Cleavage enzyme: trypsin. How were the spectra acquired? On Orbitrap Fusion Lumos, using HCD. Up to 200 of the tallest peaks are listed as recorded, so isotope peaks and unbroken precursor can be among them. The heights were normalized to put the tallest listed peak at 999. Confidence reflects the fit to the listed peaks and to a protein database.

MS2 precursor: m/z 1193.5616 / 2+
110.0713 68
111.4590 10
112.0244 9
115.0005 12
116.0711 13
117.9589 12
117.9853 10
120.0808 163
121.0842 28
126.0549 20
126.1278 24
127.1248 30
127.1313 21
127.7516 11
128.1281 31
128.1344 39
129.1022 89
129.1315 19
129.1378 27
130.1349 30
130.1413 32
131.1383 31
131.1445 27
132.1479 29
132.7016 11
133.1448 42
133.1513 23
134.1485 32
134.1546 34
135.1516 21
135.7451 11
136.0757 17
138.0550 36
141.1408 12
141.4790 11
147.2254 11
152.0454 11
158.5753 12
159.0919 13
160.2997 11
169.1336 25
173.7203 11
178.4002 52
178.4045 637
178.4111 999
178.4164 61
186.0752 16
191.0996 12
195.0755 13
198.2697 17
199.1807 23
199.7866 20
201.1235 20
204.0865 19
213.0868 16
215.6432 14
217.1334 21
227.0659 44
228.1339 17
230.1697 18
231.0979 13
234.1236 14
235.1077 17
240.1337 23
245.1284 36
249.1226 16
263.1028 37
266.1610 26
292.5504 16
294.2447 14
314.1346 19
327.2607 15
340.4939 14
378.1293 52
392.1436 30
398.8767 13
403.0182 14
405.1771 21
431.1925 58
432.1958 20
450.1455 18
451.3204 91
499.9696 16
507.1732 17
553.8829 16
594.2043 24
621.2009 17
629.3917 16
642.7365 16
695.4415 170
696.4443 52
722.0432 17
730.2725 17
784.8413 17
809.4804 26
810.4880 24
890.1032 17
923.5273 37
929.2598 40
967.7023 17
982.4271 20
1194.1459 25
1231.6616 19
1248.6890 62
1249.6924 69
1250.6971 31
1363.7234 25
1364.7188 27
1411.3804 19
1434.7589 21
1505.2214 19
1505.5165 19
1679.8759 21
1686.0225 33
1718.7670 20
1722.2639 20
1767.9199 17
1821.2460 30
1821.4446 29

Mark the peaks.
mz,ion
451.3204,y1 +K[TMTpro]
695.4415,y3 +PF
809.4804,y4 +N
923.5273,y5 +N
1248.6890,y8 +PDL
1363.7234,y9 +D
1434.7589,y10 +A
392.1436,b3 +[Acetyl]-SDF
507.1732,b4 +D
594.2043,b5 +S
1231.6616,y8-NH3
227.0659,b2-H2O
120.0808,Imm-F
126.1278,reporter
127.1248,reporter
127.1313,reporter
128.1281,reporter
128.1344,reporter
129.1315,reporter
129.1378,reporter
130.1349,reporter
130.1413,reporter
131.1383,reporter
131.1445,reporter
132.1479,reporter
133.1448,reporter
133.1513,reporter
134.1485,reporter
134.1546,reporter
135.1516,reporter
121.0842,Imm-F 13C
696.4443,y3 13C
810.4880,y4 13C
1249.6924,y8 13C
1250.6971,y8 13C2
1364.7188,y9 13C

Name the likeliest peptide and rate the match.
* [Acetyl]-SDFDSNPFADPDLNNPFK[TMTpro] [very high, 99%]